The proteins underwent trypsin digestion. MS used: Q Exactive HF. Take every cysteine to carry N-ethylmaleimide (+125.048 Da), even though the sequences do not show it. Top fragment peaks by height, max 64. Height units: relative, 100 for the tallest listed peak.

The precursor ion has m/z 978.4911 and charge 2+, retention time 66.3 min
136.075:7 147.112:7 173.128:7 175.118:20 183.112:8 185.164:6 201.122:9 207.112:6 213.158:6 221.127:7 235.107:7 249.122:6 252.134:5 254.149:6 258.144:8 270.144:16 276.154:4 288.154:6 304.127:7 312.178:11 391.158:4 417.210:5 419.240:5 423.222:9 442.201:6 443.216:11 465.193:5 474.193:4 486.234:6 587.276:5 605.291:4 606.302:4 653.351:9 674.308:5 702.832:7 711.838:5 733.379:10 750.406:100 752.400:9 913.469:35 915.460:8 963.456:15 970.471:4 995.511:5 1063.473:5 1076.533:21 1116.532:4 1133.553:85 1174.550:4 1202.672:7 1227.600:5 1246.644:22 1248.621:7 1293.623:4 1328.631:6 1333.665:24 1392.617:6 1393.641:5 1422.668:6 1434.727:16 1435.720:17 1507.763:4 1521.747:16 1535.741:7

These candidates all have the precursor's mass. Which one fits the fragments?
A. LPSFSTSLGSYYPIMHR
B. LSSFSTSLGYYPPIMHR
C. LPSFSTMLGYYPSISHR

The answer is B. Series b and y, matched ions: 4 for A, 14 for B and 2 for C.

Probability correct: 99%
Assigned peaks: y1 (175.118); y2 (312.178); y3 (443.216); y5 (653.351); y6 (750.406); y7 (913.469); y8 (1076.533); y9 (1133.553); y10 (1246.644); y11 (1333.665); y12 (1434.727); y13 (1521.747); b2 (201.122); b3 (288.154); y6-NH3 (733.379); y9-NH3 (1116.532); b2-H2O (183.112); b3-H2O (270.144); b4-H2O (417.210); b6-H2O (605.291); a2 (173.128); internal SF-CO (207.112); internal SF (235.107); internal SLG (258.144); immonium Y (136.075); y12 13C (1435.720)